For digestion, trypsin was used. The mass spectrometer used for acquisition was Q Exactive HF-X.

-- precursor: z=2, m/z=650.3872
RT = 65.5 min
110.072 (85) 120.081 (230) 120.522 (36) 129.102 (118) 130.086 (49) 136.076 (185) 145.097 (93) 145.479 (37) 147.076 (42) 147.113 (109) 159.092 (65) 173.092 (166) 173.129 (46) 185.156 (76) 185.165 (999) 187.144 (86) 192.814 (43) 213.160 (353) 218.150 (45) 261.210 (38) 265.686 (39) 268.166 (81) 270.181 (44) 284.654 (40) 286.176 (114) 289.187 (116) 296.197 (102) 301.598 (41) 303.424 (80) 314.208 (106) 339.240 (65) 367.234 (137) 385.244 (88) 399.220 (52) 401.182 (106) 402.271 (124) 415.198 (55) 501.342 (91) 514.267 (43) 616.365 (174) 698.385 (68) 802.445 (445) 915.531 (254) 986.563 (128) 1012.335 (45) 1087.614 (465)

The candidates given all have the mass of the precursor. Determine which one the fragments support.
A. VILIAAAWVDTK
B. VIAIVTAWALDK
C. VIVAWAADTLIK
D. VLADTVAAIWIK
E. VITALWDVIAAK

Chosen: E (VITALWDVIAAK). Looking at matched b and y ions, we get 3 for A, 3 for B, 3 for C, 4 for D and 13 for E.

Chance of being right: 0.99
Peak identities:
y1: 147.113
y2: 218.150
y3: 289.187
y4: 402.271
y5: 501.342
y6: 616.365
y7: 802.445
y8: 915.531
y9: 986.563
y10: 1087.614
b2: 213.160
b3: 314.208
b4: 385.244
y1-18: 129.102
y1-17: 130.086
b3-18: 296.197
b4-18: 367.234
a2: 185.165
internal TA-28: 145.097
internal TA: 173.092
internal ITA-18: 268.166
internal ITA: 286.176
internal WDV: 401.182
internal LWD: 415.198
internal LWDV: 514.267
immonium W: 159.092